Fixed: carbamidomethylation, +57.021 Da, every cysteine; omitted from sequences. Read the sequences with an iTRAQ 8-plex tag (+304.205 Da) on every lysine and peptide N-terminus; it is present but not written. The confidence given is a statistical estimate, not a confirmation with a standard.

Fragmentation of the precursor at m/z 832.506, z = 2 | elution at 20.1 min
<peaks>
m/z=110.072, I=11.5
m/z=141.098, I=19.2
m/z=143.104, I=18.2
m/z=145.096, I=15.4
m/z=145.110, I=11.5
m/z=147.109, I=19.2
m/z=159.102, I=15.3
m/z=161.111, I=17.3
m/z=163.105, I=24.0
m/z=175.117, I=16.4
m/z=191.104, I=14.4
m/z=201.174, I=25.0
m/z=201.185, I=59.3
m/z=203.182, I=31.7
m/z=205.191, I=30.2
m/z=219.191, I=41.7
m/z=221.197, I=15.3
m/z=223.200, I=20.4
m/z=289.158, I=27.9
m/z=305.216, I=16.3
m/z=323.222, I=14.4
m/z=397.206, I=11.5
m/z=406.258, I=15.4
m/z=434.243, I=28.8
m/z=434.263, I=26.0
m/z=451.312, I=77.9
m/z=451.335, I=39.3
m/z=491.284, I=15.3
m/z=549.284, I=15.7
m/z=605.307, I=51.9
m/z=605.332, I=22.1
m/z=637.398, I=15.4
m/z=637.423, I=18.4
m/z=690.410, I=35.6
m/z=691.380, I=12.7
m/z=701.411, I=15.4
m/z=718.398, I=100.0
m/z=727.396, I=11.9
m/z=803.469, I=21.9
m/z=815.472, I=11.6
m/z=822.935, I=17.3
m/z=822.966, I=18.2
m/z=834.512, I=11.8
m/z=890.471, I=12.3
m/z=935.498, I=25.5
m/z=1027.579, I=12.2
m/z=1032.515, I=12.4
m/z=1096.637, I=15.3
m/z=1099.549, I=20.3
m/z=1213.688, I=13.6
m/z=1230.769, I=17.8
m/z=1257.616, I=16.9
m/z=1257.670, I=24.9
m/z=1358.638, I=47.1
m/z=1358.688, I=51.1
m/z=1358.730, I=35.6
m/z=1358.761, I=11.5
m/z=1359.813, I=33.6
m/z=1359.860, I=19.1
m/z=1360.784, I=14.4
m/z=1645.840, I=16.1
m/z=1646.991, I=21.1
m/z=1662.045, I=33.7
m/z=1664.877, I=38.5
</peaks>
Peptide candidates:
* EGNLIPVSVK (confident, 98%)
Calculated mass: 1663.0130 Da
Share of listed intensity explained: 22%
From protein: Protein groES (Ahy_A10g047357, A0A445B2D9)
Residues whose order the peaks leave open: N3-L4, I5-V7, S8-V9
Matched peaks: {"406.258": "a1+", "434.263": "b1+", "451.312": "y1+", "491.284": "b2+", "637.423": "y3+", "690.410": "a4+", "718.398": "b4+", "1096.637": "b8-H2O+", "1213.688": "b9+", "1230.769": "y9+"}

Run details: Sample origin: Arachis hypogaea. Recorded for this sample: run type: fraction series; material: shell; extract: high-pH reversed-phase peptide fraction; itraq channels: mixed treatment conditions. The proteins had been digested by trypsin. Instrument used: TripleTOF 5600.